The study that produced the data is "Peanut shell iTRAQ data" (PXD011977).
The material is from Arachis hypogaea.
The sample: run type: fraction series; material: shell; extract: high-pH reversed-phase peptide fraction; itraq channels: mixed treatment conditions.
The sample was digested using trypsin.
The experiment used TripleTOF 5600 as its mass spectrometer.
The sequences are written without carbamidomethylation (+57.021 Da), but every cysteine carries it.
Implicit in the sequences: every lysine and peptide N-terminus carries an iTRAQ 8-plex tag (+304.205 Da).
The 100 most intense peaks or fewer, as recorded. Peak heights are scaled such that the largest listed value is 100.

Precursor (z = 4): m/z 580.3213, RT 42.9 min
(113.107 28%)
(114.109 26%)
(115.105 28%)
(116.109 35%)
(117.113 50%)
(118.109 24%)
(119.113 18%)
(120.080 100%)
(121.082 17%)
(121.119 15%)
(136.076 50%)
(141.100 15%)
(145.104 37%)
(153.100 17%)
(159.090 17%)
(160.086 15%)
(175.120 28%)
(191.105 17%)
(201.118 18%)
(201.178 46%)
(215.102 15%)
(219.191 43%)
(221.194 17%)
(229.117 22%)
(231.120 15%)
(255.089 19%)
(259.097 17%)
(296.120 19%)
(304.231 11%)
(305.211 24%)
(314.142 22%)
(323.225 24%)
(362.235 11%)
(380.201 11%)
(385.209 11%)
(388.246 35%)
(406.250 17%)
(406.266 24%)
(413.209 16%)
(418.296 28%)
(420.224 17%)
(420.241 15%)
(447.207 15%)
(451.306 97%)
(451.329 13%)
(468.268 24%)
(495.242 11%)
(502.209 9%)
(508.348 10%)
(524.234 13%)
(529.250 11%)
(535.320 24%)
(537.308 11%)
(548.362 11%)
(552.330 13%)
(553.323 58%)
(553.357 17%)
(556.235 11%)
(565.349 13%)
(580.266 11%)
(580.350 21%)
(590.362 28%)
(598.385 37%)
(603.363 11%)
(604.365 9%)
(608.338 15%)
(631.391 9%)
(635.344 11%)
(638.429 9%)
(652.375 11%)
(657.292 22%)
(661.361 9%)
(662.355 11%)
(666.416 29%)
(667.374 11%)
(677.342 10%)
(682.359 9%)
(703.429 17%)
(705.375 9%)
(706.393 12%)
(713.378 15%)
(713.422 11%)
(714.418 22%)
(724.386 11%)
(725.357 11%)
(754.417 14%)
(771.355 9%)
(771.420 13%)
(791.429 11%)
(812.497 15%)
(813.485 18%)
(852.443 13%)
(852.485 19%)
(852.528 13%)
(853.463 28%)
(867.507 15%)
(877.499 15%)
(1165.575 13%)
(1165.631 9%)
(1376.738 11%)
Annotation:
* 451.329 = y_1
* 598.385 = y_2
* 713.422 = y_3
* 812.497 = y_4
* 791.429 = y_11++
* 406.266 = b_1
* 553.323 = b_2
* 666.416 = b_3
* 852.485 = b_5
* 1165.631 = b_8
* 535.320 = b_2-H2O
* 638.429 = a_3
* 113.107 = reporter
* 114.109 = reporter
* 115.105 = reporter
* 116.109 = reporter
* 117.113 = reporter
* 118.109 = reporter
* 119.113 = reporter
* 121.119 = reporter
Proposed peptides:
  TFLADPSEVEIVDFK [probable]
Monoisotopic mass: 2317.2667 Da | Precursor error: -4.6 ppm | Matched intensity: 24% | Bond coverage: 10 of 14 | Protein: Protein kinase domain-containing protein (Ahy_A06g030454, A0A445CW92) | Residues: 520-534 | Organism: Arachis hypogaea